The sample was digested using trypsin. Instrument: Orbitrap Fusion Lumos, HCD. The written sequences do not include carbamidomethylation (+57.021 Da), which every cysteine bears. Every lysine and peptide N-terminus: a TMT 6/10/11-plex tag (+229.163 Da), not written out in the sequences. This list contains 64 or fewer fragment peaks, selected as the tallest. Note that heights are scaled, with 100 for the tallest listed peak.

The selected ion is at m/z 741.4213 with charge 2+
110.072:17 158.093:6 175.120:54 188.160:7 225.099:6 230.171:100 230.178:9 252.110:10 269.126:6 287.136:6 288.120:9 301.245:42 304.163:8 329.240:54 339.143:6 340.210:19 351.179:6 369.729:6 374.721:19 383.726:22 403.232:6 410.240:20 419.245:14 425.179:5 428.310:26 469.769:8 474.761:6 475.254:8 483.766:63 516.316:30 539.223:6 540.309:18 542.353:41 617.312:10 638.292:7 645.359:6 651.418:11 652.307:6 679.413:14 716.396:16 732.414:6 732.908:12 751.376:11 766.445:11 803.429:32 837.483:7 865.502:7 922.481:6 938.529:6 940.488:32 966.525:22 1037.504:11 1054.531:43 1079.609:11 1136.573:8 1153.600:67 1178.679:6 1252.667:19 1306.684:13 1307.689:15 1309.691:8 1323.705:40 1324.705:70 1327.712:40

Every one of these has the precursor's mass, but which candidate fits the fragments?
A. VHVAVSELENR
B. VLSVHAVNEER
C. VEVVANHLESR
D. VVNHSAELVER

Best fit: D
Number of matched b and y ions: 3 for A, 5 for B, 3 for C and 23 for D.

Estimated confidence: near certain, 99%
Annotated peaks: 230.171 [tag ion], 1153.600 [y10], 483.766 [b7++], 175.120 [y1], 329.240 [b1], 1054.531 [y9], 301.245 [a1], 542.353 [b3], 940.488 [y8], 803.429 [y7], 516.316 [y4], 428.310 [b2], 383.726 [b5++], 966.525 [b7], 410.240 [b6-H2O++], 374.721 [b5-H2O++], 540.309 [b8++], 110.072 [imm(H)], 716.396 [y6], 679.413 [b4], 419.245 [b6++], 732.908 [precursor-NH3++], 1079.609 [b8], 651.418 [a4], 1037.504 [y9-NH3], 766.445 [b5], 252.110 [int(NH)], 288.120 [int(SAE)], 304.163 [y2], 475.254 [b7-NH3++], 1136.573 [y10-NH3], 837.483 [b6], 403.232 [y3], 287.136 [y2-NH3], 474.761 [b7-H2O++], 1178.679 [b9], 351.179 [int(VNH)], 158.093 [y1-NH3], 645.359 [y5], 732.414 [precursor-H2O++], 225.099 [int(HS)], 938.529 [a7], 339.143 [int(NHS)], 922.481 [y8-H2O], 425.179 [int(HSAE)]